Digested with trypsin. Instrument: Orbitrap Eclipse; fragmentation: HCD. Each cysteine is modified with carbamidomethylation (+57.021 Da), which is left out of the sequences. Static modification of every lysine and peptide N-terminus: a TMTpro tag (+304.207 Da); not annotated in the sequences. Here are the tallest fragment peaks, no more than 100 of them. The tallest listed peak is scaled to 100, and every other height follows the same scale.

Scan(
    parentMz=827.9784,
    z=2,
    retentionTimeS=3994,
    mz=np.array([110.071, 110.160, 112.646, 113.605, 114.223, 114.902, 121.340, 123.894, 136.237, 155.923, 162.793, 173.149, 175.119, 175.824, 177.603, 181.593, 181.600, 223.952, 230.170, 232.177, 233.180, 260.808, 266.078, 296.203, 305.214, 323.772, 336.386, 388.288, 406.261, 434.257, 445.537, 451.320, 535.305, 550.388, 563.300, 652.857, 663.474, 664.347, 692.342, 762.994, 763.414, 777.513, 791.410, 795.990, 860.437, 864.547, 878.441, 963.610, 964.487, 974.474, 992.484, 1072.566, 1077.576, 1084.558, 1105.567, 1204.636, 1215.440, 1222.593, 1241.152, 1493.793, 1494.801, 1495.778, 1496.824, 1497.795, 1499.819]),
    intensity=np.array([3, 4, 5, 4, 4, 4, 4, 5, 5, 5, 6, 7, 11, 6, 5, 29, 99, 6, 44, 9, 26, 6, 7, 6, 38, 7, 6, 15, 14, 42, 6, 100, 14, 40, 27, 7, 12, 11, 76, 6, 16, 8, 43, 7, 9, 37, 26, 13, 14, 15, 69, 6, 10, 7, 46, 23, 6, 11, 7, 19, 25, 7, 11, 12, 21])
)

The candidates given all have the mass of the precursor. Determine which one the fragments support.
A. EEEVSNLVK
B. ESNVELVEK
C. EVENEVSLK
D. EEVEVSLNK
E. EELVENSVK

A

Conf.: high
Peak labels: 305.214 = cleaved tag | 406.261 = a1 | 434.257 = b1 | 451.320 = y1 | 535.305 = a2 | 550.388 = y2 | 563.300 = b2 | 663.474 = y3 | 664.347 = a3 | 692.342 = b3 | 763.414 = a4 | 777.513 = y4 | 791.410 = b4 | 860.437 = b5-18 | 864.547 = y5 | 878.441 = b5 | 963.610 = y6 | 964.487 = a6 | 974.474 = b6-18 | 992.484 = b6 | 1077.576 = a7 | 1105.567 = b7 | 1204.636 = b8